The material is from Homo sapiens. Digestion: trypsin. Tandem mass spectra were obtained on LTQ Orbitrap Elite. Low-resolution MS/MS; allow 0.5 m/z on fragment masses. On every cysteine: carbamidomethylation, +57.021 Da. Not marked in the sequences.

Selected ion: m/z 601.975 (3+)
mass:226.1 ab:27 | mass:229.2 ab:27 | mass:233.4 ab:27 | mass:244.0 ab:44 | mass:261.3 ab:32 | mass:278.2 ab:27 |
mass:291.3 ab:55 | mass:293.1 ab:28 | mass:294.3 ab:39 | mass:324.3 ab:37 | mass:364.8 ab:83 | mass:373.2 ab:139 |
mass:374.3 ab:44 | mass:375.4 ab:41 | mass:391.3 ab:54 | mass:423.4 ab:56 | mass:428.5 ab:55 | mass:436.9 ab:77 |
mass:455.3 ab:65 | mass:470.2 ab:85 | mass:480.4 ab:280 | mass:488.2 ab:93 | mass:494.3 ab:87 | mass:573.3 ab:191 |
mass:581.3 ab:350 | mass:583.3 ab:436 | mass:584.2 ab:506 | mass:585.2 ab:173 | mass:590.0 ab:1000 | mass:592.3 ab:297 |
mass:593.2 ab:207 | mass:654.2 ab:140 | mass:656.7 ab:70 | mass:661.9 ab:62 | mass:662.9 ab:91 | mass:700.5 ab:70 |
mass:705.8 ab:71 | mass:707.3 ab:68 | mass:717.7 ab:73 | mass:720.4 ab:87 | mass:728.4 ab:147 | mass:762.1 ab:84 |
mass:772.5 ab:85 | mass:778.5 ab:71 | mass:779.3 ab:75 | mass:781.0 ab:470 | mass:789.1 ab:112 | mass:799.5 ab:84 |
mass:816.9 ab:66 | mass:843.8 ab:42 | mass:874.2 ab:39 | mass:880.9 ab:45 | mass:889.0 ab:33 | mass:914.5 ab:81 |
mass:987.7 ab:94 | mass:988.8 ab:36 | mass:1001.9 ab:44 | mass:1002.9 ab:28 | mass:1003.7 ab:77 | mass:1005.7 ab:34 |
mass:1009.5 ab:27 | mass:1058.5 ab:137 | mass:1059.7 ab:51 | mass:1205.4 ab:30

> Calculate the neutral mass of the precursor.
1802.903 Da, which is the difference m/z − 1.00728 multiplied by 3.

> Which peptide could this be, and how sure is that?
ENPIHIWDAFTGELR(+6)
Estimated probability: 99%

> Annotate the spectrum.
294.3 y2, 423.4 y3, 480.4 y4, 581.3 y5, 291.3 y5++, 728.4 y6, 364.8 y6++, 799.5 y7, 914.5 y8, 781.0 y13++, 244.0 b2, 1005.7 b8, 662.9 b11++, 226.1 b2-H2O, 573.3 b5-H2O, 494.3 b8-H2O++, 1058.5 b9-H2O, 654.2 b11-H2O++ or b11-NH3++, 1059.7 b9-H2O isotope

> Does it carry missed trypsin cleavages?
Missed sites: 0.